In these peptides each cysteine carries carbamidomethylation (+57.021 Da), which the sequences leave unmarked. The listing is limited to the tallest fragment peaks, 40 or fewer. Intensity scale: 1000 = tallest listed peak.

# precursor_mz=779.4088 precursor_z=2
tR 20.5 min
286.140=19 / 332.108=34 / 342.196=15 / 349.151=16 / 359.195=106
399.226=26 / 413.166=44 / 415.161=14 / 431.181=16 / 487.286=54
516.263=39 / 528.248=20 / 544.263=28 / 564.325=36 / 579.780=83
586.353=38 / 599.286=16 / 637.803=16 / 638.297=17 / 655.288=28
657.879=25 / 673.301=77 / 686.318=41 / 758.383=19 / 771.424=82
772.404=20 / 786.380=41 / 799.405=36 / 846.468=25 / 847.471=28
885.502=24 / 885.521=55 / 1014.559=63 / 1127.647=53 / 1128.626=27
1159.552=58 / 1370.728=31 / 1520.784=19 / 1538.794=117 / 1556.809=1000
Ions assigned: {"359.195": "y3", "487.286": "y4", "586.353": "y5", "885.521": "y7", "1014.559": "y8", "1127.647": "y9", "564.325": "y9++", "332.108": "b3", "431.181": "b4", "544.263": "b5", "673.301": "b6", "786.380": "b7", "413.166": "b4-H2O", "655.288": "b6-H2O", "516.263": "a5"}
Ranking:
  EDSVLELWVKPDK [0.99]
PTMs: none
Formula: C71H112N16O23
Precursor error: -3.6 ppm
Cleavages seen: 8 of 12
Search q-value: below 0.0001
Species: Akkermansia muciniphila
Observed mass: 1556.803 Da
Stretches of unproven order: E1-S3, P11-K13
Another precursor seems to contribute: LGLDPFDLSGETHR (2+, m/z 778.89): b4 399.226, y5 599.286, y6 686.318, y7 799.405

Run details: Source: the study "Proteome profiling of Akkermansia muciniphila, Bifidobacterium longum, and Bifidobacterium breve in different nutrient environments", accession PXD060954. The sample analysed here came from Akkermansia muciniphila ATCC BAA-835. Sample conditions: strain: ATCC BAA-835; treatment: monoculture; medium: BHI base medium; material: cell pellet; time: 24 h. The sample was digested using trypsin. Measured on timsTOF Pro.